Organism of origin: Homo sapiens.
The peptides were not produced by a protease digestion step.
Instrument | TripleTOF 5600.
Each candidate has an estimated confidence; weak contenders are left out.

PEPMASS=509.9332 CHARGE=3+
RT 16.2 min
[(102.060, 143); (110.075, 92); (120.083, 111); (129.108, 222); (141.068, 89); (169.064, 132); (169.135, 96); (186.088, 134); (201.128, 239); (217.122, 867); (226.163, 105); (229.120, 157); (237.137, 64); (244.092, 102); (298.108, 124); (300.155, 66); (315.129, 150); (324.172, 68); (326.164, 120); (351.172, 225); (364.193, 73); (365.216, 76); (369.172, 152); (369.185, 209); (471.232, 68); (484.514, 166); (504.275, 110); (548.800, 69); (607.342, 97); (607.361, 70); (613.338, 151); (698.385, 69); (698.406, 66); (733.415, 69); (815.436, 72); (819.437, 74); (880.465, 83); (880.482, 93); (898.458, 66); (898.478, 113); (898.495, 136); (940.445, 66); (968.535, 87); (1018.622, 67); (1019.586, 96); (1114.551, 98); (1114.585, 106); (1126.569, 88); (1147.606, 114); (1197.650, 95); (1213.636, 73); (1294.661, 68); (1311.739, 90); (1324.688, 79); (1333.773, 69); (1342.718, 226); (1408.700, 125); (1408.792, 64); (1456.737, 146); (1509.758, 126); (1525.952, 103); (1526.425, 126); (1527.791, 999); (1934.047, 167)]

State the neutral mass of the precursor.
It is 1526.778 Da, since (m/z − 1.00728) × 3 gives that value.

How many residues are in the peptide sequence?
The peptide is 14 residues long.

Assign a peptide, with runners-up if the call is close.
ANEVEAVKVHSFPT
Posterior probability: 0.99

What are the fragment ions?
217.122 = y2+ | 364.193 = y3+ | 815.436 = y7+ | 1114.585 = y10+ | 1213.636 = y11+ | 607.342 = y11++ | 1342.718 = y12+ | 1456.737 = y13+ | 186.088 = b2+ | 315.129 = b3+ | 1408.700 = b13+ | 968.535 = y9-NH3+ | 548.800 = y10-H2O++ | 1324.688 = y12-H2O+ | 169.064 = b2-NH3+ | 298.108 = b3-NH3+ | 1147.606 = b11-NH3+ | 1294.661 = b12-NH3+ | 504.275 = precursor-NH3+++ | 1527.791 = precursor+ | 300.155 = internal-VEA | 471.232 = internal-VHSF | 120.083 = F immonium